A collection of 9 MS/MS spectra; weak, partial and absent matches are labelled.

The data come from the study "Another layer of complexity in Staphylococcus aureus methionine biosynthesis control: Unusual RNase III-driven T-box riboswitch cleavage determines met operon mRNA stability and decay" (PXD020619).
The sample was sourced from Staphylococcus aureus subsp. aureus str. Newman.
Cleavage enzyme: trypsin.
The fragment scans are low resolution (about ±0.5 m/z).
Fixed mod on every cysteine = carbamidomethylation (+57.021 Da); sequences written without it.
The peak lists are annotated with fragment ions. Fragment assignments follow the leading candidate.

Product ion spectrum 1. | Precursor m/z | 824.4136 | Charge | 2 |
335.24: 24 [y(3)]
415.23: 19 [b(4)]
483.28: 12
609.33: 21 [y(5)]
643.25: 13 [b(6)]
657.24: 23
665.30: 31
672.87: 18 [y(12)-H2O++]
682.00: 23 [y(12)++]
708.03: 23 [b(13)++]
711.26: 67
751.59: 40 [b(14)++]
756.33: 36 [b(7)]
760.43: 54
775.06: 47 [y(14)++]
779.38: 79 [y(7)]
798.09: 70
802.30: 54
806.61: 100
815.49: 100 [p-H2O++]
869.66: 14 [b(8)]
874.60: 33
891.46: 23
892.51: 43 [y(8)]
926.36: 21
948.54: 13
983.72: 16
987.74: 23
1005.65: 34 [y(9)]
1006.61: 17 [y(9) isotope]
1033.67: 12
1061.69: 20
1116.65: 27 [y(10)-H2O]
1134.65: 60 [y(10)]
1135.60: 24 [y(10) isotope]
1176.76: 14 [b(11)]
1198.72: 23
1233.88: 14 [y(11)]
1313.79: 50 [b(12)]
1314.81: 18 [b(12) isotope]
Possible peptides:
#1 VGEEVEIIGLHDTSK and a sodium ion in place of a proton (+21.982 Da), position not fixed by the fragments [90%]

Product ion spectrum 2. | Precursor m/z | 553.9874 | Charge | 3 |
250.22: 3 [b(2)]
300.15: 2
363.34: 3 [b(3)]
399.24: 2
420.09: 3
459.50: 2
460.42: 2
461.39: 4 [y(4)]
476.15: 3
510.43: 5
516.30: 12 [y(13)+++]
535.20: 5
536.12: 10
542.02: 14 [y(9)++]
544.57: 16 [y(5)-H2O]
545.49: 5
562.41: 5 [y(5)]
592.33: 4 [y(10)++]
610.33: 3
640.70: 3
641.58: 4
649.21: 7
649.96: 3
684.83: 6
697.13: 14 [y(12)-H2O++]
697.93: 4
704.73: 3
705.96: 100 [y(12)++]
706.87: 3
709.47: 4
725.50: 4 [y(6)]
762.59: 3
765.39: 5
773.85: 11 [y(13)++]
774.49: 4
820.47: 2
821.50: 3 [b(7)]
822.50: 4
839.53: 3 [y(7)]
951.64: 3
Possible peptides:
#1 IK[Label:13C(6)15N(2)]LNTNENYTGLK[Label:13C(6)15N(2)]K[Label:13C(6)15N(2)] [99%]
Matched intensity: 67%

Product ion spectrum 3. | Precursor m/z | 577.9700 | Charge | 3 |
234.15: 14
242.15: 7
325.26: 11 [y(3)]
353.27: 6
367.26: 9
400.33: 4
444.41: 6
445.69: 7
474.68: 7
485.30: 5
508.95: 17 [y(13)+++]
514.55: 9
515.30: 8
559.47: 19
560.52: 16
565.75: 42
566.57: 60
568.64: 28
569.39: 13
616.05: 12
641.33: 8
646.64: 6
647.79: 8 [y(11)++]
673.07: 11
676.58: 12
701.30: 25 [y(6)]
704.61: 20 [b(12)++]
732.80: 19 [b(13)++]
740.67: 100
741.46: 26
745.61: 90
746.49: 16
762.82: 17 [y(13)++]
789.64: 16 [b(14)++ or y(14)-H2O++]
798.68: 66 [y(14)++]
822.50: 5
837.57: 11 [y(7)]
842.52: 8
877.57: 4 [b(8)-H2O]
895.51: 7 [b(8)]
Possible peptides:
#1 K[Label:13C(6)15N(2)]ADDETVQK[Label:13C(6)15N(2)]FNDGLK[Label:13C(6)15N(2)] [99%]
Matched intensity: 28%

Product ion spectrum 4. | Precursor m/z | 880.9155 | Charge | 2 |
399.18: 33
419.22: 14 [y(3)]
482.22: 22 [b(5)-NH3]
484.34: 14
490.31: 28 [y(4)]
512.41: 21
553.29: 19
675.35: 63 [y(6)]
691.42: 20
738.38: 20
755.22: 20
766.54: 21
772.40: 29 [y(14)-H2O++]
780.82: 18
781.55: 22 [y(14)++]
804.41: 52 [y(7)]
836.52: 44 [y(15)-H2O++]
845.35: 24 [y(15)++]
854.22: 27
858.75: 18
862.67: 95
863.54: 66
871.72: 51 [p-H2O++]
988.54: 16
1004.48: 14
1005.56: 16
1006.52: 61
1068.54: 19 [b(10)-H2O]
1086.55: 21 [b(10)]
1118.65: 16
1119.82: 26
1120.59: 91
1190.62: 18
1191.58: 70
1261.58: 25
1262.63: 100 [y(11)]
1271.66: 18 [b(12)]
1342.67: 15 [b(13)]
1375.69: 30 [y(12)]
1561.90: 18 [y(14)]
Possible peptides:
#1 AQGEISANWEGQAFSR[Label:13C(6)15N(4)] [95%]
#2 AQGEIASNWEGQAFSR[Label:13C(6)15N(4)] [5%]
The order of two neighbouring residues is in doubt.
Matched intensity: 43%

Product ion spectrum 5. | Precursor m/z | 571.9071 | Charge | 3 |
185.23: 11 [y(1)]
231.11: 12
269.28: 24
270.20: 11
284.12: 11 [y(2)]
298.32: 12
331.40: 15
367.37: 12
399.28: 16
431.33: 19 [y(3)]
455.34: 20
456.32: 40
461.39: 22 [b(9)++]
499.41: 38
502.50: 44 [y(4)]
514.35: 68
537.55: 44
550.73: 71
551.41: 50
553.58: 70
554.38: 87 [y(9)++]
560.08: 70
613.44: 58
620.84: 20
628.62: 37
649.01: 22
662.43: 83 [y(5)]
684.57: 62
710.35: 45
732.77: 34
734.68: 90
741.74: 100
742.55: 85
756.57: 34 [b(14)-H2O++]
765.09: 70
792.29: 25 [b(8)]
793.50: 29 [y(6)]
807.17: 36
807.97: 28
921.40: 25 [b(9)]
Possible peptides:
#1 SSTSEDANEMCAFVR[Label:13C(6)15N(4)] [99%]
Matched intensity: 24%

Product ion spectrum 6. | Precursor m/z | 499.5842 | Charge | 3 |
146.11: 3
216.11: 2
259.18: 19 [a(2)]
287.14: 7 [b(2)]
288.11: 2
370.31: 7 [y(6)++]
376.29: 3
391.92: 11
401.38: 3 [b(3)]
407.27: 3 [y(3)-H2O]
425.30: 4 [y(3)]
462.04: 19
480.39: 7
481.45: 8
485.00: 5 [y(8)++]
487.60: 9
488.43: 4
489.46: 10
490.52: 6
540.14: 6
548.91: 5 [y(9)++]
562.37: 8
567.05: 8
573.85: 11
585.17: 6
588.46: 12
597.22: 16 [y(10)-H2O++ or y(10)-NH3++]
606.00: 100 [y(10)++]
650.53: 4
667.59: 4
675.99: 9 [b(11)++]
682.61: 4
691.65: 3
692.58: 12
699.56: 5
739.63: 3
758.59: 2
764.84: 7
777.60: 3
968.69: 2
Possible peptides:
#1 [Delta:H(2)C(2)]-LFNQNDSVKYDK [70%]

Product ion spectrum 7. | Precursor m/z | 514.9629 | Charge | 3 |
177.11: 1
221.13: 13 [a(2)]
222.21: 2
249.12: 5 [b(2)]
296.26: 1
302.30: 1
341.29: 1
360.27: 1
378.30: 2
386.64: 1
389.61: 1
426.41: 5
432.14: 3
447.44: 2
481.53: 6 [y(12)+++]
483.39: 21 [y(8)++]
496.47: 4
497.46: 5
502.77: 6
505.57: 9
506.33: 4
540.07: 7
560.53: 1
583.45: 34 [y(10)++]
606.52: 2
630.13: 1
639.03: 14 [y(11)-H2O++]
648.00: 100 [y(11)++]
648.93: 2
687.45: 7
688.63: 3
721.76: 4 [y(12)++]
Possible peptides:
#1 TFESIGK[Label:13C(6)15N(2)]PLPNR[Label:13C(6)15N(4)]R[Label:13C(6)15N(4)] [99%]
Matched intensity: 73%

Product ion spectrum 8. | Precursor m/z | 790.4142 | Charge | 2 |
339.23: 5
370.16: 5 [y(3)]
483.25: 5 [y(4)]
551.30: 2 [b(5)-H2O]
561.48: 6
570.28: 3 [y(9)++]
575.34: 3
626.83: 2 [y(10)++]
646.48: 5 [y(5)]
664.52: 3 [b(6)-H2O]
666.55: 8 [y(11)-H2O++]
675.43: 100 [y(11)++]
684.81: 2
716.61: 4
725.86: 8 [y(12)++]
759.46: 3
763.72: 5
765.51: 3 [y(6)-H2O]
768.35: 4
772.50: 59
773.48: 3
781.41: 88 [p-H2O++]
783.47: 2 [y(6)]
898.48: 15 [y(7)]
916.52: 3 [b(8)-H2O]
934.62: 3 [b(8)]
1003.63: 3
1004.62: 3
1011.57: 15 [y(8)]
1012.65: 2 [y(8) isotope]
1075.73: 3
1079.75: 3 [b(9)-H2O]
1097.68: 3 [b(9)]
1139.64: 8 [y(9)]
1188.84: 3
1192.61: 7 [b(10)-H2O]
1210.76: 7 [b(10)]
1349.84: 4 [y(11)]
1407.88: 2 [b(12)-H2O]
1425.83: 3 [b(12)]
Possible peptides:
#1 ETPLQLDHYLSQK[Label:13C(6)15N(2)] [99%]
Matched intensity: 75%

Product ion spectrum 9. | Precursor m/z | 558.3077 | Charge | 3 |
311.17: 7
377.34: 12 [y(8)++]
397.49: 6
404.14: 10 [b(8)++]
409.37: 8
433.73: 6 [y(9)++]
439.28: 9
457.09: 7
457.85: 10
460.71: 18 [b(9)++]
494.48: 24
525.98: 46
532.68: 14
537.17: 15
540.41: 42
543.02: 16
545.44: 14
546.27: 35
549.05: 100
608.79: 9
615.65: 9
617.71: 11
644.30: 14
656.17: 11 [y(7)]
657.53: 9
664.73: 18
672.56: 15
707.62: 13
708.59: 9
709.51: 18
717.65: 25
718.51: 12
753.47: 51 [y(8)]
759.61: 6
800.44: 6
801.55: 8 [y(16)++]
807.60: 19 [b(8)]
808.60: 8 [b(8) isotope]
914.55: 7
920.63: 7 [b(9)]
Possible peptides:
#1 AR[Label:13C(6)15N(4)]AAAENIIPNSTGAAK[Label:13C(6)15N(2)] [75%]